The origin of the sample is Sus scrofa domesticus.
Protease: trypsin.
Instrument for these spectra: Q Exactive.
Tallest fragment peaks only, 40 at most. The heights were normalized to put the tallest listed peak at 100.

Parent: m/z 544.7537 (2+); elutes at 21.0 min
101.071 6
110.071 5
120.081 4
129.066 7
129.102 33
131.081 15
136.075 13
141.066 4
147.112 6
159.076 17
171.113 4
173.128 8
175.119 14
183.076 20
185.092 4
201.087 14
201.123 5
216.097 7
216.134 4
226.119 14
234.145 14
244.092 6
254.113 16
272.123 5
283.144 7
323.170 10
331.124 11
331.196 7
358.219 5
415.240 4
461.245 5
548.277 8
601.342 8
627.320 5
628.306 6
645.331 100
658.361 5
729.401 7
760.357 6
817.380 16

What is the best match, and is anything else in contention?
[+42.0106]-ASAGDPSTGQR [almost certain, 99%]

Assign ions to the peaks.
mz,ion
101.071,imm(Q)
129.066,int AG
131.081,int SA-28
141.066,int SA-18
159.076,int SA
175.119,y1
183.076,b2-18
185.092,int PS
201.087,b2
216.097,int SAG
244.092,int AGD
254.113,b3-18
272.123,b3
323.170,y6^2+
331.124,int SAGD
461.245,y4
548.277,y5
627.320,y6-18
628.306,y6-17
645.331,y6
760.357,y7
817.380,y8

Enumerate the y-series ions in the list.
y1, y4, y5, y6, y7 and y8.